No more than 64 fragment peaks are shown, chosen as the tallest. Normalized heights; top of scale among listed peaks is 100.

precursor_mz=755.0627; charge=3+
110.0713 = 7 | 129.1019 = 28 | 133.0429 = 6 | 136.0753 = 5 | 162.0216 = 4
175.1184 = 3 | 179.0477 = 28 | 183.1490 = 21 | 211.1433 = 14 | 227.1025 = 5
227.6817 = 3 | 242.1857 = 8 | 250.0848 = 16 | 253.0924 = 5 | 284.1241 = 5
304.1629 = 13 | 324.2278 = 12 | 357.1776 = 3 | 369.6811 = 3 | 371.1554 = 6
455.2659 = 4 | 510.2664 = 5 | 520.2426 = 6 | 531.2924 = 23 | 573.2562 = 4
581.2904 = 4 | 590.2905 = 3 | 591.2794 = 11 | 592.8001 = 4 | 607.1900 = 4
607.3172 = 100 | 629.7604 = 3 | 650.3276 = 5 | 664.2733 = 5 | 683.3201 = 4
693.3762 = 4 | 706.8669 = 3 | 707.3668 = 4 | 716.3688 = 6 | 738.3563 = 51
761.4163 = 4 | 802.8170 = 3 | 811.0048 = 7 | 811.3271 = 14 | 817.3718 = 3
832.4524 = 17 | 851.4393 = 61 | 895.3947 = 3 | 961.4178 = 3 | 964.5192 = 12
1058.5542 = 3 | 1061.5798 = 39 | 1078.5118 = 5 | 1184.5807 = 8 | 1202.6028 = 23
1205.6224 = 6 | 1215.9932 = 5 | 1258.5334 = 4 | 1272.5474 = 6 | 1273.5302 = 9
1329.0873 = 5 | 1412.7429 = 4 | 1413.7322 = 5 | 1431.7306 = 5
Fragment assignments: 175.1184 y1 +R; 510.2664 y4 +AYT; 607.3172 y5 +P; 304.1629 y5^2; 738.3563 y6 +M; 369.6811 y6^2; 851.4393 y7 +L; 964.5192 y8 +I; 1061.5798 y9 +P; 531.2924 y9^2; 1205.6224 y11 +GS; 1431.7306 y13 +PE; 716.3688 y13^2; 242.1857 b2 +LK; 761.4163 b7; 832.4524 b8 +A; 1058.5542 b10 +PE; 1202.6028 b12 +GS; 650.3276 b13^2 +P; 1412.7429 b14 +I; 706.8669 b14^2; 590.2905 y5-NH3; 1413.7322 y13-H2O; 707.3668 y13-H2O^2; 1184.5807 b12-H2O; 592.8001 b12-H2O^2; 183.1490 PI-CO internal; 211.1433 PI internal; 227.1025 PE internal; 284.1241 PEG internal; 324.2278 PIL internal; 357.1776 PSTA internal; 371.1554 PEGS internal; 455.2659 PILM internal; 581.2904 PEGSPI internal; 591.2794 PSTAYA internal; 136.0753 imm Y
Interpretation: LKPSTAYAPEGSPILMPAYTR
Estimated probability: 99%
Next best: none found
PTMs: none
Elemental formula: C103H163N25O30S
Theoretical neutral mass: 2262.1718 Da
Mass error: -2.5 ppm
Explained intensity: 72%
Protein match: Oxaloacetate tautomerase FAHD1, mitochondrial (FAHD1, Q6P587)
Termini: one end was not made by the enzyme

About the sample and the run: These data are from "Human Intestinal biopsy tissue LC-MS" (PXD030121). The material is from Homo sapiens. Sample conditions: material: colon biopsy tissue; clinical group: severe ulcerative colitis; treatment: none (no infliximab history). The peptides result from digestion with trypsin. Instrument: Orbitrap Exploris 480, HCD.